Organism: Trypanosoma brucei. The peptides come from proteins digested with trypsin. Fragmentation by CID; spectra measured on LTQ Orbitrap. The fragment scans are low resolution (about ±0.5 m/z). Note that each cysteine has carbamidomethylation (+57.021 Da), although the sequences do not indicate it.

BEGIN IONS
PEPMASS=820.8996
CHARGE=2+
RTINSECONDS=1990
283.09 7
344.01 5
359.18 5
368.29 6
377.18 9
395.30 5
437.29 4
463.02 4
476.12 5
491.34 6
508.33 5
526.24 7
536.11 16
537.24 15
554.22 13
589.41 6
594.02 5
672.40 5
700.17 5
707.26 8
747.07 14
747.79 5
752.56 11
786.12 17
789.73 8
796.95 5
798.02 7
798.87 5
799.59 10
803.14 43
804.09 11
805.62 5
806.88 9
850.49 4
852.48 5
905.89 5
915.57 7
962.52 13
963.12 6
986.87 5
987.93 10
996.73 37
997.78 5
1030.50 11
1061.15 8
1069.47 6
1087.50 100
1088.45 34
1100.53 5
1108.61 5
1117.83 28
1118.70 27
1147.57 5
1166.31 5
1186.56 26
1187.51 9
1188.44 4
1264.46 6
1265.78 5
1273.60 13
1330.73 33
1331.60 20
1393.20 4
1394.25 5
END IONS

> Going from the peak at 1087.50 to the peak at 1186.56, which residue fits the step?
Between the peaks lies a gap of 99.06, matching valine (V), for which the residue mass is 99.07.

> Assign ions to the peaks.
377.18: y(3) +ETK; 476.12: y(4) +V; 589.41: y(5) +I; 752.56: y(6) +Y; 915.57: y(7) +Y; 1030.50: y(8) +D; 1087.50: y(9) +G; 1186.56: y(10) +V; 594.02: y(10)++; 1273.60: y(11) +S; 1330.73: y(12) +G; 554.22: b(5); 1264.46: b(11); 359.18: y(3)-H2O; 1069.47: y(9)-H2O; 437.29: b(4)-H2O; 536.11: b(5)-H2O; 1147.57: b(10)-H2O; 283.09: a(2); 526.24: a(5); 1088.45: y(9) isotope; 1187.51: y(10) isotope; 1331.60: y(12) isotope

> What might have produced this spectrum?
FYGSVGDYYIVETK [99%]

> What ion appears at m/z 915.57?
The peak at m/z 915.57 is y(7): the last 7 residues (YYIVETK), charge 1+.

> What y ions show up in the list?
y3, y4, y5, y6, y7, y8, y9, y10, y11 and y12.

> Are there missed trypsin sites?
No missed cleavages.

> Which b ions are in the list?
b5 and b11.